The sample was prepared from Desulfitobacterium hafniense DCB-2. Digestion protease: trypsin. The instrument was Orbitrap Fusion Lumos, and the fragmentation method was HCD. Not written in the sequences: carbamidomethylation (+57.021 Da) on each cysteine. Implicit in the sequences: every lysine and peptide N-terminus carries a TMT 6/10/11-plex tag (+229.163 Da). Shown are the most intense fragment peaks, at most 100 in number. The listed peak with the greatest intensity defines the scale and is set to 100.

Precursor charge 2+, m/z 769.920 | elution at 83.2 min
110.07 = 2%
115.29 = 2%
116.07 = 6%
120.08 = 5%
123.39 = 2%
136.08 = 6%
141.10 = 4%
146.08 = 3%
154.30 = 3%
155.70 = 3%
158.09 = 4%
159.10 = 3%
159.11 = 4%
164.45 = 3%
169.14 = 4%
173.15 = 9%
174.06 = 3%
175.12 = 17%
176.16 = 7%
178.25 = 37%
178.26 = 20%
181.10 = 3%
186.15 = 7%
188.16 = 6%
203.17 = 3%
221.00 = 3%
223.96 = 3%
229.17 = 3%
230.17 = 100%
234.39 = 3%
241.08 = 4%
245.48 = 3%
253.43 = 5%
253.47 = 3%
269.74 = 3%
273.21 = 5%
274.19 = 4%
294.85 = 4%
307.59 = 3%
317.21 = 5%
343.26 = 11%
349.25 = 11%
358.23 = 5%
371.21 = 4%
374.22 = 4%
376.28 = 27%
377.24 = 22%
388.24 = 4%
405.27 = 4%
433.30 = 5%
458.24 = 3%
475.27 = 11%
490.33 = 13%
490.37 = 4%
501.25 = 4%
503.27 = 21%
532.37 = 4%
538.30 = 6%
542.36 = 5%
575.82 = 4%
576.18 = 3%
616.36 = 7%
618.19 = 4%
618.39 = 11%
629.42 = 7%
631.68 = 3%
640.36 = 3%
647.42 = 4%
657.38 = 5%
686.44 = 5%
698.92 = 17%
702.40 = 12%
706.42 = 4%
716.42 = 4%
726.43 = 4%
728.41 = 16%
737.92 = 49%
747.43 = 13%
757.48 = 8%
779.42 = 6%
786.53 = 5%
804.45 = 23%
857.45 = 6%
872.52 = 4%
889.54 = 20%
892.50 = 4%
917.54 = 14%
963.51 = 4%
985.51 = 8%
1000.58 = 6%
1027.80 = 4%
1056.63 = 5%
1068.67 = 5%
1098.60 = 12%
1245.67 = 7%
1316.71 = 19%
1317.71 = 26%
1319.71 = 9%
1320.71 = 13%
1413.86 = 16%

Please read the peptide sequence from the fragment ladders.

Precursor: m/z 769.920; charge: 2+; neutral mass: 1537.825 Da.

y ladder, starting at 19.018 for water plus a proton, read from the C-terminus:
y1 175.12: +156.10 = R
y2 274.19: +99.07 = V
y4 475.27: +201.08 = maybe N + S; order not shown
Last y -> MH+ (whole peptide): 1063.56 = residues left unassigned

For the b series, read from the N-terminus and start from a proton (1.007):
b1 377.24: +376.23 = F with the terminal +229.16
b2 490.33: +113.09 = L/I
b3 618.39: +128.06 = Q
b4 747.43: +129.04 = E
b5 804.45: +57.02 = G
b6 917.54: +113.09 = L/I

Given the precursor mass, the b ion at 917.54 and the y ion at 475.27 break bonds that are 147.03 apart: M(+15.99)

Reading, N- to C-terminus: FLQEGLM[Oxidation](201.08 Da)VR (unresolved stretches are given as masses). L is written for L/I.

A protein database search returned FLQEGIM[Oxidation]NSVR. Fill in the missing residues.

- NS: calculated 201.075, observed 201.08
Whole peptide: calculated 1537.813 Da, measured 1537.825.

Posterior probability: 99%
Annotated peaks: 120.08 (F immonium) | 158.09 (y1-NH3+) | 175.12 (y1+) | 230.17 (cleaved tag) | 274.19 (y2+) | 349.25 (a1+) | 377.24 (b1+) | 458.24 (y4-NH3+) | 475.27 (y4+) | 490.33 (b2+) | 618.39 (b3+) | 728.41 (y7-CH4SO+) | 737.92 (parent-CH4SO++) | 747.43 (b4+) | 804.45 (b5+) | 857.45 (y8-CH4SO+) | 889.54 (a6+) | 917.54 (b6+) | 985.51 (y9-CH4SO+) | 1000.58 (b7-CH4SO+) | 1098.60 (y10-CH4SO+)
Further peaks fit a co-eluting peptide: SADIYLNGVK, charge 2, m/z 769.46; its peaks: 376.28 (y1+) | 388.24 (b2+) | 503.27 (b3+) | 532.37 (y3+) | 616.36 (b4+) | 779.42 (b5+) | 892.50 (b6+)